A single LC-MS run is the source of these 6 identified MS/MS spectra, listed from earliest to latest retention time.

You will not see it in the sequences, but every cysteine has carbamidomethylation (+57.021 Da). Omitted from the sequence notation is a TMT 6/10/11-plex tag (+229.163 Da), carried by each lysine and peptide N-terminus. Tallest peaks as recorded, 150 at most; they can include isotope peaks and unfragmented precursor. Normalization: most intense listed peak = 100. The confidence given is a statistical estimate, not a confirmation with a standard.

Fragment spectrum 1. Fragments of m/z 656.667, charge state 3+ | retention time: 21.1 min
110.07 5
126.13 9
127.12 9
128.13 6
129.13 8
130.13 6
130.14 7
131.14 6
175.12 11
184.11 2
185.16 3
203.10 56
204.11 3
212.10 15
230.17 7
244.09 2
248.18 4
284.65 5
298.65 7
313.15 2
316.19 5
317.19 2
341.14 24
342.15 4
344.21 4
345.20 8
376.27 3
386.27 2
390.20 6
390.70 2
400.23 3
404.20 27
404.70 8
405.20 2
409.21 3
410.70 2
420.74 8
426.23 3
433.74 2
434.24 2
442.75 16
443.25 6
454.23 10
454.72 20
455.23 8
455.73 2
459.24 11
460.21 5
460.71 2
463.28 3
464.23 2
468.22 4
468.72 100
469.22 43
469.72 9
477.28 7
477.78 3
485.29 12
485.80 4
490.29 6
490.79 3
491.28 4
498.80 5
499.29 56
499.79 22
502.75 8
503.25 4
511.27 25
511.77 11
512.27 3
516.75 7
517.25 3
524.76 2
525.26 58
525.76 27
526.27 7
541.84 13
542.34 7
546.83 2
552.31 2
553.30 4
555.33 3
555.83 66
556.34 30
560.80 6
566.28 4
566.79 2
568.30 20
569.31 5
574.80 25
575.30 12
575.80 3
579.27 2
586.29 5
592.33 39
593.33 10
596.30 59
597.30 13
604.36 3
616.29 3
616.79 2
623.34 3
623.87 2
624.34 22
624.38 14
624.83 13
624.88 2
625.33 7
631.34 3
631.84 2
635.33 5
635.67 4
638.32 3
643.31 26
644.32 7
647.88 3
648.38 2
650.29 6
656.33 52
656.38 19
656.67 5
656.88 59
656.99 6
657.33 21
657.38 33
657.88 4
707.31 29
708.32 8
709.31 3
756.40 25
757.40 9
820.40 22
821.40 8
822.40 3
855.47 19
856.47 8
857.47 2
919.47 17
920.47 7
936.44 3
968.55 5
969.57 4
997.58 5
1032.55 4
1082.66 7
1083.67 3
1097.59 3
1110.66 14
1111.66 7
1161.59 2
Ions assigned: 175.12: y1 +R | 464.23: y4 +M[Oxidation]AA | 650.29: y6 +GE | 707.31: y7 +G | 820.40: y8 +L | 410.70: y8++ | 919.47: y9 +V | 1032.55: y10 +I | 1161.59: y11 +E | 638.32: y12++ +N | 345.20: b1 +D | 459.24: b2 +N | 596.30: b3 +H | 298.65: b3++ | 404.20: b5++ +PN | 936.44: b6 +E | 468.72: b6++ | 525.26: b7++ +I | 574.80: b8++ +V | 631.34: b9++ +L | 400.23: y4-CH4SO | 586.29: y6-CH4SO | 643.31: y7-CH4SO | 756.40: y8-CH4SO | 855.47: y9-CH4SO | 968.55: y10-CH4SO | 1097.59: y11-CH4SO | 579.27: b3-NH3 | 460.21: b6-NH3++ | 516.75: b7-NH3++ | 566.28: b8-NH3++ | 568.30: a3 | 635.33: prec-CH4SO+++ | 656.67: prec+++ | 244.09: int GGE | 341.14: int PNE | 454.23: int PNEI | 553.30: int PNEIV | 110.07: imm. H | 230.17: tag ion | 126.13: tag reporter | 127.12: tag reporter | 128.13: tag reporter | 129.13: tag reporter | 130.13: tag reporter | 130.14: tag reporter | 131.14: tag reporter | 342.15: int PNE 13C | 404.70: b5++ 13C | 405.20: b5++ 13C2 | 460.71: b6-NH3++ 13C | 469.22: b6++ 13C | 469.72: b6++ 13C2 | 517.25: b7-NH3++ 13C | 525.76: b7++ 13C | 526.27: b7++ 13C2 | 566.79: b8-NH3++ 13C | 569.31: a3 13C | 575.30: b8++ 13C | 575.80: b8++ 13C2 | 597.30: b3 13C | 631.84: b9++ 13C | 635.67: prec-CH4SO+++ 13C | 644.32: y7-CH4SO 13C | 708.32: y7 13C | 709.31: y7 13C2 | 757.40: y8-CH4SO 13C | 821.40: y8 13C | 822.40: y8 13C2 | 856.47: y9-CH4SO 13C | 857.47: y9-CH4SO 13C2 | 920.47: y9 13C
Interpretation: DNHPNEIVLGGEM[Oxidation]AAR
Confidence in the match: firm, 99%
Elemental formula: C79[13C]4H135N24[15N]O28S; Monoisotopic mass: 1966.9734 Da; Bonds covered: 12 of 15

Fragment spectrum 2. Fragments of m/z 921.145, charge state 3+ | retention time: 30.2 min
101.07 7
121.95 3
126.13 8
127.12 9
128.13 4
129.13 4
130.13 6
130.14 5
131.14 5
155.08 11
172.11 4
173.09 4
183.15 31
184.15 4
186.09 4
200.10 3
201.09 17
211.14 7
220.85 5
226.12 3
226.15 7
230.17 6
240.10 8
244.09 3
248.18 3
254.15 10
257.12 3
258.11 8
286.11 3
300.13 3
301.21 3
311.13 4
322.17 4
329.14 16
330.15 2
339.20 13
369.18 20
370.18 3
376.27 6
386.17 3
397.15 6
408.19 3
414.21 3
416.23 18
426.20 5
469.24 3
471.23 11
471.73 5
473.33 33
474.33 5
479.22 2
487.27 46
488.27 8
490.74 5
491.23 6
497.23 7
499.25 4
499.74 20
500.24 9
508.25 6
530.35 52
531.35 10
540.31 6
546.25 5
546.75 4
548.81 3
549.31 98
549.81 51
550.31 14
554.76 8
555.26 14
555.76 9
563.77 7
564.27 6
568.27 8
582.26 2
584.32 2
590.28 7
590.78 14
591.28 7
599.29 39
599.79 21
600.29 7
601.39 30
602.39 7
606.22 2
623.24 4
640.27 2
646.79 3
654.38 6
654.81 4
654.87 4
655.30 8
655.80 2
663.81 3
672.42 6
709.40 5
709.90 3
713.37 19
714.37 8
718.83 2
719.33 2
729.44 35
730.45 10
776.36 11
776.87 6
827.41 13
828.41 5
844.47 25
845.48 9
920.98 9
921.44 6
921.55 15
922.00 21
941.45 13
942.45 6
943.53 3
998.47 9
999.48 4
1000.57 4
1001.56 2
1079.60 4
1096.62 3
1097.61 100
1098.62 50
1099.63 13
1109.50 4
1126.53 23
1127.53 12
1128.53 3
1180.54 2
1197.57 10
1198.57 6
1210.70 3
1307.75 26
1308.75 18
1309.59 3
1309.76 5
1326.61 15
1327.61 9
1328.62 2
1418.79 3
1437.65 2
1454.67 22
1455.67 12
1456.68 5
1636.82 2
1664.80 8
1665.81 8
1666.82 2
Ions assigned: 376.27: y1 +K | 473.33: y2 +P | 530.35: y3 +G | 601.39: y4 +A | 672.42: y5 +A | 729.44: y6 +G | 844.47: y7 +D | 943.53: y8 +V | 1000.57: y9 +G | 1097.61: y10 +P | 549.31: y10++ | 1210.70: y11 +I | 1307.75: y12 +P | 654.38: y12++ | 301.21: b1 +A | 416.23: b2 +D | 487.27: b3 +A | 584.32: b4 +P | 713.37: b5 +E | 827.41: b6 +N | 941.45: b7 +N | 998.47: b8 +G | 1126.53: b9 +Q | 1197.57: b10 +A | 1326.61: b11 +E | 1454.67: b12 +Q | 1664.80: b14 +PI | 1079.60: y10-H2O | 540.31: y10-H2O++ | 1418.79: y13-NH3 | 709.40: y13-H2O++ | 1109.50: b9-NH3 | 1180.54: b10-NH3 | 1309.59: b11-NH3 | 1437.65: b12-NH3 | 1636.82: a14 | 155.08: int PG | 172.11: int QA-CO | 173.09: int AE-CO | 183.15: int PI-CO | 186.09: int GQ | 200.10: int QA | 201.09: int AE | 211.14: int PI | 226.12: int QP | 240.10: int EQ-H2O | 244.09: int EN | 254.15: int PGV | 257.12: int GQA | 258.11: int EQ | 286.11: int NNG | 300.13: int NGQ | 311.13: int QAE-H2O | 329.14: int QAE | 339.20: int QPI | 369.18: int PGVD | 386.17: int GQAE | 426.20: int AEQP | 497.23: int PGVDGA | 640.27: int PENNGQ | 101.07: imm. Q | 230.17: tag ion | 126.13: tag reporter | 127.12: tag reporter | 128.13: tag reporter | 129.13: tag reporter | 130.13: tag reporter | 130.14: tag reporter | 131.14: tag reporter | 184.15: int PI-CO 13C | 330.15: int QAE 13C | 370.18: int PGVD 13C | 474.33: y2 13C | 488.27: b3 13C | 531.35: y3 13C | 549.81: y10++ 13C | 550.31: y10++ 13C2 | 602.39: y4 13C | 654.87: y12++ 13C | 709.90: y13-H2O++ 13C | 714.37: b5 13C | 730.45: y6 13C | 828.41: b6 13C | 845.48: y7 13C | 942.45: b7 13C | 999.48: b8 13C | 1001.56: y9 13C | 1098.62: y10 13C | 1099.63: y10 13C2 | 1127.53: b9 13C | 1128.53: b9 13C2 | 1198.57: b10 13C | 1308.75: y12 13C | 1309.76: y12 13C2 | 1327.61: b11 13C | 1328.62: b11 13C2 | 1455.67: b12 13C | 1456.68: b12 13C2 | 1665.81: b14 13C | 1666.82: b14 13C2
Interpretation: ADAPENNGQAEQPIPGVDGAAGPK
Confidence in the match: firm, 99%
Elemental formula: C112[13C]8H191N31[15N]2O41; Monoisotopic mass: 2760.4084 Da; Bonds covered: 23 of 23

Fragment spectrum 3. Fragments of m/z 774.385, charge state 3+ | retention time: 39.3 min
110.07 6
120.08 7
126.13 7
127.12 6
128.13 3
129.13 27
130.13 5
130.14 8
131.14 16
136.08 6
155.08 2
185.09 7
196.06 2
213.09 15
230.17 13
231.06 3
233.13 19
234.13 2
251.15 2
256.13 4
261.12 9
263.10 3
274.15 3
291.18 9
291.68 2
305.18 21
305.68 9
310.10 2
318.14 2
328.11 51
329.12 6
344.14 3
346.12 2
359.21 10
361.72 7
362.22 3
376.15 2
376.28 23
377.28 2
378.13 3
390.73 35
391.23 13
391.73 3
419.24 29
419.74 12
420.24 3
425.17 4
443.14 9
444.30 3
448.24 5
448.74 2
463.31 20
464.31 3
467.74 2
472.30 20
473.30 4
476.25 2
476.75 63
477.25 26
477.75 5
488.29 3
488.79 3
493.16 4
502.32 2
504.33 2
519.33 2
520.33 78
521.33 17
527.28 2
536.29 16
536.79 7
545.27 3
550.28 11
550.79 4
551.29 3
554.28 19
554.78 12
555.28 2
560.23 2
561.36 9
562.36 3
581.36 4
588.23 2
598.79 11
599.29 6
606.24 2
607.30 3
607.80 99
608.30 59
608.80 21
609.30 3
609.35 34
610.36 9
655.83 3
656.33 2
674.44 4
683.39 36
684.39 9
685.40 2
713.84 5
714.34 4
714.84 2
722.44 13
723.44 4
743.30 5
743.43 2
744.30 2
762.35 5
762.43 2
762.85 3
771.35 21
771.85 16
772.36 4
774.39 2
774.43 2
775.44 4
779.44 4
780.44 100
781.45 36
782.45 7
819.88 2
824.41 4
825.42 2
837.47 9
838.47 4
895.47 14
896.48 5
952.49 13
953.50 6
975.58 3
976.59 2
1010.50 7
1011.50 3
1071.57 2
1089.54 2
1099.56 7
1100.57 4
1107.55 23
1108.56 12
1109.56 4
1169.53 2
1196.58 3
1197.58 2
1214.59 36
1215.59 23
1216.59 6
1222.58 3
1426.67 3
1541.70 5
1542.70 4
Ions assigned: 376.28: y1 +K | 463.31: y2 +S | 520.33: y3 +G | 683.39: y4 +Y | 780.44: y5 +P | 390.73: y5++ | 895.47: y6 +D | 448.24: y6++ | 1010.50: y7 +D | 1107.55: y8 +P | 554.28: y8++ | 1222.58: y9 +D | 359.21: b1 +E | 472.30: b2 +I | 609.35: b3 +H | 305.18: b3++ | 722.44: b4 +L | 361.72: b4++ | 837.47: b5 +D | 419.24: b5++ | 952.49: b6 +D | 476.75: b6++ | 1099.56: b7 +F | 550.28: b7++ | 1214.59: b8 +D | 607.80: b8++ | 1426.67: b10 +PD | 713.84: b10++ | 1541.70: b11 +D | 771.35: b11++ | 819.88: b12++ +P | 502.32: y3-H2O | 762.43: y5-H2O | 1089.54: y8-H2O | 545.27: y8-H2O++ | 467.74: b6-H2O++ | 1196.58: b8-H2O | 598.79: b8-H2O++ | 762.35: b11-H2O++ | 444.30: a2 | 581.36: a3 | 1071.57: a7 | 774.39: prec+++ | 185.09: int DP-CO | 213.09: int DP | 231.06: int DD | 233.13: int PY-CO | 251.15: int IH | 261.12: int PY | 263.10: int DF | 318.14: int PYG | 328.11: int DPD | 344.14: int LDD | 376.15: int DPY | 378.13: int DDF | 425.17: int PDDP | 443.14: int DPDD | 493.16: int DDFD | 588.23: int PDDPY | 110.07: imm. H | 120.08: imm. F | 136.08: imm. Y | 230.17: tag ion | 126.13: tag reporter | 127.12: tag reporter | 128.13: tag reporter | 129.13: tag reporter | 130.13: tag reporter | 130.14: tag reporter | 131.14: tag reporter | 234.13: int PY-CO 13C | 305.68: b3++ 13C | 329.12: int DPD 13C | 362.22: b4++ 13C | 377.28: y1 13C | 391.23: y5++ 13C | 391.73: y5++ 13C2 | 419.74: b5++ 13C | 420.24: b5++ 13C2 | 448.74: y6++ 13C | 464.31: y2 13C | 473.30: b2 13C | 477.25: b6++ 13C | 477.75: b6++ 13C2 | 521.33: y3 13C | 550.79: b7++ 13C | 551.29: b7++ 13C2 | 554.78: y8++ 13C | 555.28: y8++ 13C2 | 599.29: b8-H2O++ 13C | 608.30: b8++ 13C | 608.80: b8++ 13C2 | 609.30: b8++ 13C3 | 610.36: b3 13C | 684.39: y4 13C | 685.40: y4 13C2 | 714.34: b10++ 13C | 714.84: b10++ 13C2 | 723.44: b4 13C | 762.85: b11-H2O++ 13C | 771.85: b11++ 13C | 772.36: b11++ 13C2 | 781.45: y5 13C | 782.45: y5 13C2 | 838.47: b5 13C | 896.48: y6 13C | 953.50: b6 13C | 1011.50: y7 13C | 1100.57: b7 13C | 1108.56: y8 13C | 1109.56: y8 13C2 | 1197.58: b8-H2O 13C | 1215.59: b8 13C | 1216.59: b8 13C2 | 1542.70: b11 13C
Interpretation: EIHLDDFDPDDPYGSK
Confidence in the match: firm, 99%
Elemental formula: C98[13C]8H155N21[15N]2O35; Monoisotopic mass: 2320.1265 Da; Bonds covered: 15 of 15

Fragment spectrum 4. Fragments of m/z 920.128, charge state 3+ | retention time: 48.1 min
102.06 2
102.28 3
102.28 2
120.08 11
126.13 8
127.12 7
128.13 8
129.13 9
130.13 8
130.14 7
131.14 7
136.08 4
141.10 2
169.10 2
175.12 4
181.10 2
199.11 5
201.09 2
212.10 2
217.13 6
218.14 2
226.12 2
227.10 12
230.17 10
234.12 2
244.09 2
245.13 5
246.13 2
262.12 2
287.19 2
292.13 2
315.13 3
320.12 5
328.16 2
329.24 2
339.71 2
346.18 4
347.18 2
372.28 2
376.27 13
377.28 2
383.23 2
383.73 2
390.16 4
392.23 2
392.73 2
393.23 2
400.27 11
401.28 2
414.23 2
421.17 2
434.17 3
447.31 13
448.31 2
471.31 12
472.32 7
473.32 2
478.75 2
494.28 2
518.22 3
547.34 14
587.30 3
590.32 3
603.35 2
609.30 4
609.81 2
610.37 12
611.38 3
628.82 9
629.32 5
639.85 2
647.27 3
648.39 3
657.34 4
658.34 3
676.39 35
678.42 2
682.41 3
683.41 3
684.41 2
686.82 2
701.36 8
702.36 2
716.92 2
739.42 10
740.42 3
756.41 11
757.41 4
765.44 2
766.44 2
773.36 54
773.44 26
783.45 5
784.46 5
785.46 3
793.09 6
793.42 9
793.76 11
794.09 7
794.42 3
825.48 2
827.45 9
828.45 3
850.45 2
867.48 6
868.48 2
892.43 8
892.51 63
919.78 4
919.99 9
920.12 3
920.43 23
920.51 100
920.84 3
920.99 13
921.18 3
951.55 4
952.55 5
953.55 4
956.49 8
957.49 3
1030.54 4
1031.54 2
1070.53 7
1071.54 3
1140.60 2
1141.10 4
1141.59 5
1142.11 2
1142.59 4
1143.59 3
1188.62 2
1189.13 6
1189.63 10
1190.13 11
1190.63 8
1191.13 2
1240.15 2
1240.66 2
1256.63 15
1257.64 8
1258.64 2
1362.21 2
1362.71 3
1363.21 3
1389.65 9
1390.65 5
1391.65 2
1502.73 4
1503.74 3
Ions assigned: 376.27: y1 +K | 447.31: y2 +A | 610.37: y3 +Y | 739.42: y4 +E | 867.48: y5 +Q | 1030.54: y6 +Y | 1256.63: y8 +PE | 628.82: y8++ | 393.23: b1 +Y | 494.28: b2 +T | 657.34: b3 +Y | 756.41: b4 +V | 827.45: b5 +A | 956.49: b6 +E | 1070.53: b7 +N | 1389.65: b10 +FGD | 1502.73: b11 +L | 850.45: y5-NH3 | 315.13: int AEN | 320.12: int FGD | 390.16: int PEY | 421.17: int EYQ | 434.17: int NFGD | 518.22: int PEYQ | 647.27: int PEYQE | 102.06: imm. E | 120.08: imm. F | 136.08: imm. Y | 230.17: tag ion | 126.13: tag reporter | 127.12: tag reporter | 128.13: tag reporter | 129.13: tag reporter | 130.13: tag reporter | 130.14: tag reporter | 131.14: tag reporter | 377.28: y1 13C | 448.31: y2 13C | 611.38: y3 13C | 629.32: y8++ 13C | 740.42: y4 13C | 757.41: b4 13C | 828.45: b5 13C | 868.48: y5 13C | 957.49: b6 13C | 1031.54: y6 13C | 1071.54: b7 13C | 1257.64: y8 13C | 1258.64: y8 13C2 | 1390.65: b10 13C | 1391.65: b10 13C2 | 1503.74: b11 13C
Interpretation: YTYVAENFGDLPEYQEYAK
Confidence in the match: firm, 99%
Elemental formula: C123[13C]8H186N24[15N]2O39; Monoisotopic mass: 2757.3580 Da; Bonds covered: 15 of 18

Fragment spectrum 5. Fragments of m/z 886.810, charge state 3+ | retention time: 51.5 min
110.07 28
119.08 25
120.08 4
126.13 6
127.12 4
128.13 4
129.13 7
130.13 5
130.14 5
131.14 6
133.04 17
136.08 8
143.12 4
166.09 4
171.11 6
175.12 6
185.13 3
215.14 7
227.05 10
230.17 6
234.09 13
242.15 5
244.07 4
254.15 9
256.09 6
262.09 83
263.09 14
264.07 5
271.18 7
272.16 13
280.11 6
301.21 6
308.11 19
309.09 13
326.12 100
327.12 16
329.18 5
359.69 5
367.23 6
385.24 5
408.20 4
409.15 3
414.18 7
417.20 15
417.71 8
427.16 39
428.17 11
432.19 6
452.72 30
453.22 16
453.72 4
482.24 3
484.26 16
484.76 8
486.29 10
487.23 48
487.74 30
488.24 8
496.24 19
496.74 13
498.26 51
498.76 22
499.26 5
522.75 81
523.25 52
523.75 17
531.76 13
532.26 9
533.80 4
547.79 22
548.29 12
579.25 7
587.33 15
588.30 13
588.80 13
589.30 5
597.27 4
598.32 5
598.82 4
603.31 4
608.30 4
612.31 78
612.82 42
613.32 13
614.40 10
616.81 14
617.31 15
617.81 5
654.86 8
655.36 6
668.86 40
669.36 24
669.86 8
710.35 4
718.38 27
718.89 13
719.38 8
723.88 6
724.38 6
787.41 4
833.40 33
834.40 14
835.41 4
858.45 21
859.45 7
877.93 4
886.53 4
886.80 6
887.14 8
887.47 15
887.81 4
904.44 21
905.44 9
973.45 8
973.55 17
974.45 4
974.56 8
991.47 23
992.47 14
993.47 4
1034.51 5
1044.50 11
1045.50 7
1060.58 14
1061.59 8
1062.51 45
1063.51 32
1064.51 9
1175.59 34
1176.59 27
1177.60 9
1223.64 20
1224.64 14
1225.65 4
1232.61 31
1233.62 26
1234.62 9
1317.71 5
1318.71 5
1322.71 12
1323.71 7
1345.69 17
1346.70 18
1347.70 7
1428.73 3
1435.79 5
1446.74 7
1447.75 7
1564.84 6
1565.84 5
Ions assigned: 175.12: y1 +R | 614.40: y6 | 973.55: y9 +PFD | 1060.58: y10 +S | 1322.71: y12 +VY | 1564.84: y14 +EI | 787.41: b6 | 858.45: b7 +A | 498.26: b8++ +H | 547.79: b9++ +V | 612.31: b10++ +E | 668.86: b11++ +I | 718.38: b12++ +V | 603.31: b10-H2O++ | 886.80: prec+++ | 110.07: imm. H | 120.08: imm. F | 136.08: imm. Y | 230.17: tag ion | 126.13: tag reporter | 127.12: tag reporter | 128.13: tag reporter | 129.13: tag reporter | 130.13: tag reporter | 130.14: tag reporter | 131.14: tag reporter | 498.76: b8++ 13C | 499.26: b8++ 13C2 | 548.29: b9++ 13C | 612.82: b10++ 13C | 613.32: b10++ 13C2 | 669.36: b11++ 13C | 669.86: b11++ 13C2 | 718.89: b12++ 13C | 859.45: b7 13C | 887.14: prec+++ 13C | 887.47: prec+++ 13C2 | 887.81: prec+++ 13C3 | 974.56: y9 13C | 1061.59: y10 13C | 1323.71: y12 13C | 1565.84: y14 13C
Interpretation: TAQAEGAHVEIVYSPFDALALAR
Confidence in the match: firm, 98%
Elemental formula: C117[13C]4H189N30[15N]O36; Monoisotopic mass: 2657.4016 Da; Bonds covered: 11 of 22

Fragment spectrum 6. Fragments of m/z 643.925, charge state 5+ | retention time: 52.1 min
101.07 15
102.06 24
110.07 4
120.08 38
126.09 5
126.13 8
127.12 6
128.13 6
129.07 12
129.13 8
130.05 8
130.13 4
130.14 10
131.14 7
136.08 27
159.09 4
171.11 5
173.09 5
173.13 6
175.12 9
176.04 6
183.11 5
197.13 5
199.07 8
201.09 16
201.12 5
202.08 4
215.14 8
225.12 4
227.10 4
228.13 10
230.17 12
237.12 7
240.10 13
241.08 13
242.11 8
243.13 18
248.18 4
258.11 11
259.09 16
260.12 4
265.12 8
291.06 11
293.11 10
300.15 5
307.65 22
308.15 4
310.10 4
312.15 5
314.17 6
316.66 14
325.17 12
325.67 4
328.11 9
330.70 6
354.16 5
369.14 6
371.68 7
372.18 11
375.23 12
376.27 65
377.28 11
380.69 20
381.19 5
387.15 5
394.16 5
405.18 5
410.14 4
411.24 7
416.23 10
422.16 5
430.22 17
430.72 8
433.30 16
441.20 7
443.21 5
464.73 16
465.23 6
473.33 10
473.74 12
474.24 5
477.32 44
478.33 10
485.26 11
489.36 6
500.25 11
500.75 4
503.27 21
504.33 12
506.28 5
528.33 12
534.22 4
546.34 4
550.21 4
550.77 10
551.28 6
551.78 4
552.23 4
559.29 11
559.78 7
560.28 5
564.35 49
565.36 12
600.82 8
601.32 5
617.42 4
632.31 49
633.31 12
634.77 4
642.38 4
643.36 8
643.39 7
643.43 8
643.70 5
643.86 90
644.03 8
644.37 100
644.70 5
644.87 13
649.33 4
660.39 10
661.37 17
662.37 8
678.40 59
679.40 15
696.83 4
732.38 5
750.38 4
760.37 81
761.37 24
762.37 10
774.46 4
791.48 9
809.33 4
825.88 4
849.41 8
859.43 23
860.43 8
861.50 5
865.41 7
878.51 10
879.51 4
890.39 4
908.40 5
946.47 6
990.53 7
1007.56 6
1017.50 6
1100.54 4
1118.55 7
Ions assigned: 376.27: y1 +K | 477.32: y2 +T | 564.35: y3 +S | 678.40: y4 +N | 791.48: y5 +L | 878.51: y6 +S | 1007.56: y7 +E | 416.23: b2 +DA | 503.27: b3 +S | 632.31: b4 +E | 760.37: b5 +Q | 859.43: b6 +V | 946.47: b7 +S | 1017.50: b8 +A | 1118.55: b9 +T | 546.34: y3-H2O | 660.39: y4-H2O | 661.37: y4-NH3 | 330.70: y4-H2O++ | 774.46: y5-NH3 | 990.53: y7-NH3 | 485.26: b3-H2O | 1100.54: b9-H2O | 171.11: int VA | 173.09: int AT | 173.13: int SL-CO | 183.11: int SL-H2O | 201.09: int AE | 201.12: int SL | 202.08: int NS | 215.14: int EL-CO | 225.12: int EL-H2O | 228.13: int QV | 237.12: int TY-CO | 240.10: int EQ-H2O | 241.08: int EE-H2O | 242.11: int SAT-H2O | 243.13: int EL | 258.11: int EQ | 259.09: int EE | 260.12: int SAT | 265.12: int TY | 293.11: int YE | 300.15: int VAE | 314.17: int AEL | 354.16: int ELE-H2O | 369.14: int EEQ-H2O | 372.18: int ELE | 387.15: int EEQ | 394.16: int TYE | 422.16: int YEE | 443.21: int AELE | 550.21: int YEEQ | 101.07: imm. Q | 102.06: imm. E | 136.08: imm. Y | 230.17: tag ion | 126.13: tag reporter | 127.12: tag reporter | 128.13: tag reporter | 129.13: tag reporter | 130.13: tag reporter | 130.14: tag reporter | 131.14: tag reporter | 377.28: y1 13C | 478.33: y2 13C | 565.36: y3 13C | 633.31: b4 13C | 662.37: y4-NH3 13C | 679.40: y4 13C | 761.37: b5 13C | 762.37: b5 13C2 | 860.43: b6 13C | 879.51: y6 13C
Interpretation: DASEQVSATYEEQVAELEESLNSTK
Confidence in the match: firm, 99%
Elemental formula: C130[13C]8H221N31[15N]2O54; Monoisotopic mass: 3214.5771 Da; Bonds covered: 15 of 24

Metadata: The analysed material came from Oceanidesulfovibrio marinus. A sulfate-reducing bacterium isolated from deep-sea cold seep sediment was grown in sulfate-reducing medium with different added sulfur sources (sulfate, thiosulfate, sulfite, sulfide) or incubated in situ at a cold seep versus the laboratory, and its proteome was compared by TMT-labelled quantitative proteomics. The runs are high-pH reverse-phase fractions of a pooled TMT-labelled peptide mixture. Experimental condition: run type: fraction series; strain: CS1; material: cells. The peptides come from proteins digested with trypsin. Mass spectrometer: Q Exactive Plus. Fragmentation method: HCD.